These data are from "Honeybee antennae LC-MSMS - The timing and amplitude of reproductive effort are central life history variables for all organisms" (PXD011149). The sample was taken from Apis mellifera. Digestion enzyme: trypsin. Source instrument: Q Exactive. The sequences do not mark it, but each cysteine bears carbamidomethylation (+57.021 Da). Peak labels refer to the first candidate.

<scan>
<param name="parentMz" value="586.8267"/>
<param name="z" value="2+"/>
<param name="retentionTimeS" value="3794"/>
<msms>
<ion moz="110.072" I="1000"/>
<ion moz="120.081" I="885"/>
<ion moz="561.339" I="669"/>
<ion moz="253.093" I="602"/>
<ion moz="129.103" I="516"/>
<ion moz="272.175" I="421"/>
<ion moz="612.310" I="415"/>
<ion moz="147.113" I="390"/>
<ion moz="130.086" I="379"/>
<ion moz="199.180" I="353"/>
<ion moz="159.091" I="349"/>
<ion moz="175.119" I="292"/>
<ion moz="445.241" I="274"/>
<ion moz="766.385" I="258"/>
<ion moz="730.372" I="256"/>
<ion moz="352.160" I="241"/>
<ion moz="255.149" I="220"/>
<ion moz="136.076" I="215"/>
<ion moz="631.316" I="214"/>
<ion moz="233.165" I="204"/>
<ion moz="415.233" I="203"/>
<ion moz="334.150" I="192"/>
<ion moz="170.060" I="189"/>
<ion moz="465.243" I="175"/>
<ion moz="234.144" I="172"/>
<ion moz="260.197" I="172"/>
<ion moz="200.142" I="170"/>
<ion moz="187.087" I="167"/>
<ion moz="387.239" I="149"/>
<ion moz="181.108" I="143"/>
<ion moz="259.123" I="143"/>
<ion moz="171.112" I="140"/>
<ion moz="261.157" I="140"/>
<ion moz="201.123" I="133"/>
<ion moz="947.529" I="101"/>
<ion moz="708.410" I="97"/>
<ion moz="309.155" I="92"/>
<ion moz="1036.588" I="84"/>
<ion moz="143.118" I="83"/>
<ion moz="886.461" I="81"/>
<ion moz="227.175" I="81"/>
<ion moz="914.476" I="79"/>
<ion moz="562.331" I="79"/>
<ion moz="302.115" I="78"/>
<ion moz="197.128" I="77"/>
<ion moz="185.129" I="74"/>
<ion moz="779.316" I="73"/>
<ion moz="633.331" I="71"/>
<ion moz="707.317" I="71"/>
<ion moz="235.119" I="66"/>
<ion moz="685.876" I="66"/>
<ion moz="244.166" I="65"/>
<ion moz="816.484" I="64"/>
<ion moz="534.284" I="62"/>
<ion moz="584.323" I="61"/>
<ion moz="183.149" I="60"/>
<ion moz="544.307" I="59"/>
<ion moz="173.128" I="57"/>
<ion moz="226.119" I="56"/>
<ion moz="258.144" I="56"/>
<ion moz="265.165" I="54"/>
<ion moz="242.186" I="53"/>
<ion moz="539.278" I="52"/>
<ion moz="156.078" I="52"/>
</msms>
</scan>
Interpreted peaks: 147.113 -> y1 | 260.197 -> y2 | 561.339 -> y5 | 708.410 -> y6 | 253.093 -> b2 | 352.160 -> b3 | 465.243 -> b4 | 612.310 -> b5 | 766.385 -> b7 | 129.103 -> y1-H2O | 130.086 -> y1-NH3 | 242.186 -> y2-H2O | 544.307 -> y5-NH3 | 334.150 -> b3-H2O | 233.165 -> internal LF-CO | 261.157 -> internal LF | 415.233 -> internal LFPG | 110.072 -> imm(H) | 120.081 -> imm(F)
Peptide: HDVLFPGFIK
Chance of being right: 99%
Close rivals: none close
Modified residues: none | Molecular formula: C58H85N13O13 | Theoretical neutral mass: 1171.6390 Da | Intensity explained: 53% | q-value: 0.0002 | Protein match: Eukaryotic translation initiation factor 4 gamma isoform X1 (Eif4g, A0A7M7L987) | Residues: 1068-1077 | Neutral mass: 1171.639 Da